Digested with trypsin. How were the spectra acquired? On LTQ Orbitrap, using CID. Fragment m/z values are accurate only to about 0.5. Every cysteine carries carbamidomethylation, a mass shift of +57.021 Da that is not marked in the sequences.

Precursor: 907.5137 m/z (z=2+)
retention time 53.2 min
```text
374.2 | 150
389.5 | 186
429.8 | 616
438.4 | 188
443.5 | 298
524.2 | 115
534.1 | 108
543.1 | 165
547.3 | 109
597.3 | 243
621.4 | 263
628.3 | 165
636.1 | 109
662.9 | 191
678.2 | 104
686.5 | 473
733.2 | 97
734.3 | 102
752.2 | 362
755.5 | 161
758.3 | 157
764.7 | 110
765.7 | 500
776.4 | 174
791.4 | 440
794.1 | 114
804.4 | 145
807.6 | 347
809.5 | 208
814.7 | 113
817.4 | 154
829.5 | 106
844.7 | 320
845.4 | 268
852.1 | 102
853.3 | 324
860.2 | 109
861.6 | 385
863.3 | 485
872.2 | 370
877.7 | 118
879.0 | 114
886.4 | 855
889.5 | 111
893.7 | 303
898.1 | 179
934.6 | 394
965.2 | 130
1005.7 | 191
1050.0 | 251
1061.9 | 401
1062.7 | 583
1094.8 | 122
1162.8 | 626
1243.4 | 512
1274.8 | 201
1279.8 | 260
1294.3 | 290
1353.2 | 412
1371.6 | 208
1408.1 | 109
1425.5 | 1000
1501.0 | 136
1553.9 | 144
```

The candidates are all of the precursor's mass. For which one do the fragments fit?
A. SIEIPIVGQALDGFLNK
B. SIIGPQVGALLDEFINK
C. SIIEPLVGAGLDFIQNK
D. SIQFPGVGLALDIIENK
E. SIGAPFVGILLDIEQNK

Choice C, SIIEPLVGAGLDFIQNK.

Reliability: near certain
Annotation: y3+ at 389.5; b4+ at 443.5; y13++ at 686.5; y6+ at 764.7; y15++ at 807.6; b8+ at 809.5; y7+ at 877.7; y8+ at 934.6; y9+ at 1005.7; y10+ at 1062.7; y12+ at 1274.8; y14+ at 1501.0; b15+ at 1553.9